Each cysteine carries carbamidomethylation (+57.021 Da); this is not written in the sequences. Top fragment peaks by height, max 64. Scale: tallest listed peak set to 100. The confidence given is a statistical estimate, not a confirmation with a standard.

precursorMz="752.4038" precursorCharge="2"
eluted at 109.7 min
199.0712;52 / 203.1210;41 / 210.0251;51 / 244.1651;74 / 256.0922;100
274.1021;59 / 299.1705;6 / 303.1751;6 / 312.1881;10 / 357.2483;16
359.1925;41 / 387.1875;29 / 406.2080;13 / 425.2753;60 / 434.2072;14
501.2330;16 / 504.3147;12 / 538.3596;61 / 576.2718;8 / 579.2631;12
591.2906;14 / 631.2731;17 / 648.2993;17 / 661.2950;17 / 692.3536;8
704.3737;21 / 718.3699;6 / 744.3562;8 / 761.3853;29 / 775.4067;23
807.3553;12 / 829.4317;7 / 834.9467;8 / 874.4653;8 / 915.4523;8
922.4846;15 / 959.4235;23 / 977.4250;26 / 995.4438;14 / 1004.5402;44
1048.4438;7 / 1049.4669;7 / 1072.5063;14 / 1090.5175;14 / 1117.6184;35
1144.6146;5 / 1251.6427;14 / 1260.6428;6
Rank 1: DTGIISDNIAFLPK 0.90
Modified residues: none; Molecular formula: C68H110N16O22; Calculated monoisotopic mass: 1502.7981 Da; Error: -3.3 ppm; Share of listed intensity explained: 43%; Bond coverage: 6 of 13; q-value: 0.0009; Protein's organism: Salmo salar; Termini: one end was not made by the enzyme; Order taken from the database: D1-G3, S6-A10, P13-K14
Peak identities:
199.0712;52 (b2-H2O) / 203.1210;41 (?) / 210.0251;51 (?) / 244.1651;74 (y2) / 256.0922;100 (b3-H2O)
274.1021;59 (b3) / 299.1705;6 (int(NIA)) / 303.1751;6 (?) / 312.1881;10 (?) / 357.2483;16 (y3)
359.1925;41 (a4) / 387.1875;29 (b4) / 406.2080;13 (?) / 425.2753;60 (?) / 434.2072;14 (?)
501.2330;16 (?) / 504.3147;12 (y4) / 538.3596;61 (?) / 576.2718;8 (?) / 579.2631;12 (?)
591.2906;14 (?) / 631.2731;17 (?) / 648.2993;17 (?) / 661.2950;17 (?) / 692.3536;8 (?)
704.3737;21 (?) / 718.3699;6 (?) / 744.3562;8 (?) / 761.3853;29 (?) / 775.4067;23 (?)
807.3553;12 (?) / 829.4317;7 (?) / 834.9467;8 (?) / 874.4653;8 (?) / 915.4523;8 (?)
922.4846;15 (?) / 959.4235;23 (?) / 977.4250;26 (?) / 995.4438;14 (?) / 1004.5402;44 (y9)
1048.4438;7 (?) / 1049.4669;7 (?) / 1072.5063;14 (?) / 1090.5175;14 (?) / 1117.6184;35 (y10)
1144.6146;5 (?) / 1251.6427;14 (?) / 1260.6428;6 (b12)

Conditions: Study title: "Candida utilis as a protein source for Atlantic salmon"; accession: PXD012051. Sample species: Salmo salar. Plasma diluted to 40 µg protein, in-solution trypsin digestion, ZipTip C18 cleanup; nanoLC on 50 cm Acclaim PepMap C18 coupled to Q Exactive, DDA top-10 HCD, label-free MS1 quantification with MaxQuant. Recorded for this sample: material: blood plasma. The protein sample was treated with trypsin for digestion. The peptides were measured on Q Exactive.